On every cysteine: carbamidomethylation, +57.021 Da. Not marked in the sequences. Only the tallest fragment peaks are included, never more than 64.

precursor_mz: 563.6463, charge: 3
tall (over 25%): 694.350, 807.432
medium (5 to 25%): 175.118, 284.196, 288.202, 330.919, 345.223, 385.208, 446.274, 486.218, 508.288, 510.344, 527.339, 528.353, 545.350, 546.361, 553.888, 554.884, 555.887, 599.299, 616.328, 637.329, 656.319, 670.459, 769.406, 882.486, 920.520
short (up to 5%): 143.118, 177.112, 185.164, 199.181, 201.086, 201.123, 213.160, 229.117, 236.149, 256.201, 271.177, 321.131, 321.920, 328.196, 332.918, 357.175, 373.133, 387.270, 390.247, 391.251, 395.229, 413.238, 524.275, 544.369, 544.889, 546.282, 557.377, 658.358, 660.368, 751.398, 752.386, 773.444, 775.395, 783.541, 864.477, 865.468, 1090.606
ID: LDQELK[Acetyl]LIGEYGLR - confident
Formula: C76H125N19O24
Intensity explained: 59%
From protein: Small ribosomal subunit protein uS4 (RPS9, P46781)
Explained peaks: {"y1": 175.118, "y2": 288.202, "y3": 345.223, "y4": 508.288, "y5": 637.329, "y6": 694.350, "y7": 807.432, "y8": 920.520, "b2": 229.117, "b3": 357.175, "b4": 486.218, "b5": 599.299, "b6": 769.406, "b6 2+": 385.208, "b7": 882.486, "y2-NH3": 271.177, "y3-NH3": 328.196, "y11-NH3 2+": 658.358, "b6-H2O": 751.398, "b6-NH3": 752.386, "b7-H2O": 864.477, "b7-NH3": 865.468, "a2": 201.123, "int. LK[Acetyl]-CO": 256.201, "int. LK[Acetyl]": 284.196, "int. DQE": 373.133, "int. ELK[Acetyl]-H2O": 395.229, "int. ELK[Acetyl]": 413.238, "imm. K(ac)": 143.118}

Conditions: Sample species: Homo sapiens. Sample details: run type: fraction series; strain: Jurkat; material: cell lysate; extract: ubiquitinated peptides (COFRADIC enrichment); method: Q Exactive. Proteins were proteolysed with trypsin. Fragmentation technique: HCD.